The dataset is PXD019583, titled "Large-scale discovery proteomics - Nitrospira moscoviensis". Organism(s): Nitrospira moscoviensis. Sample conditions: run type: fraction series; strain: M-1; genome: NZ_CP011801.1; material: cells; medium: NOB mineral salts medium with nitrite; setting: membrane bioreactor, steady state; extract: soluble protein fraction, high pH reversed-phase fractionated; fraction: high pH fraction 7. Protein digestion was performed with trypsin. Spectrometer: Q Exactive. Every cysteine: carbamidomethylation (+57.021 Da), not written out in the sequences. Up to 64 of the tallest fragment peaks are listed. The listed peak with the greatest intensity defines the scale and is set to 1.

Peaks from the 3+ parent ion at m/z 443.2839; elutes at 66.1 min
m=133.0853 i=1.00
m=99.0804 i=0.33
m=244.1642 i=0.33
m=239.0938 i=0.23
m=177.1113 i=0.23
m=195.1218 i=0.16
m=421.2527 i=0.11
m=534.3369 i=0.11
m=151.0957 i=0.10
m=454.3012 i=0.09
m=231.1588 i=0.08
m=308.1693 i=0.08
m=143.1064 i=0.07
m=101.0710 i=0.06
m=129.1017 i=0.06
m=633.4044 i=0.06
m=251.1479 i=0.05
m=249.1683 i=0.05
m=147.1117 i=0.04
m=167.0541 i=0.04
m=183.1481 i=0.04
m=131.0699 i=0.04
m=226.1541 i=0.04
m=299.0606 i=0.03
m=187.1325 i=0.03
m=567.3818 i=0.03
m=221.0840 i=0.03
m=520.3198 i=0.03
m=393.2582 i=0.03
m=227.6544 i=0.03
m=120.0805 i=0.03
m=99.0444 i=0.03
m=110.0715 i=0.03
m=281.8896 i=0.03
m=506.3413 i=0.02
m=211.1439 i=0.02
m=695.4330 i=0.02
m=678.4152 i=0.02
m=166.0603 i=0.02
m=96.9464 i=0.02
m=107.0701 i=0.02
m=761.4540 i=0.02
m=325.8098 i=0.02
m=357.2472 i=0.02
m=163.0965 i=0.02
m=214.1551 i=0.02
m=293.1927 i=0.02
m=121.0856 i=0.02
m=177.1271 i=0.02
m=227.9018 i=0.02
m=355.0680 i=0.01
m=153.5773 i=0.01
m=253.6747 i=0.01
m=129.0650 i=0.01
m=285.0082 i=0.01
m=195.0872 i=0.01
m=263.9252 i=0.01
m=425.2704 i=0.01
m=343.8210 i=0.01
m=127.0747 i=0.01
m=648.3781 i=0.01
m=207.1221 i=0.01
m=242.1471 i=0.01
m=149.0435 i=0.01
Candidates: {"IHGILVQLPLPK": 0.99}
Elemental formula: C64H110N16O14
Explained intensity: 30%
Bond coverage: 10 of 11
From protein: Bifunctional protein FolD (folD, A0A0K2G8C4)
Location: 92-103
Fragment assignments:
101.0710: imm Q
110.0715: imm H
129.1017: y1-H2O
147.1117: y1
226.1541: y2-H2O
227.6544: y4(2+)
244.1642: y2
251.1479: b2
308.1693: b3
357.2472: y3
393.2582: a4
421.2527: b4
454.3012: y4
506.3413: a5
534.3369: b5
567.3818: y5
633.4044: b6
678.4152: y6-NH3
695.4330: y6
761.4540: b7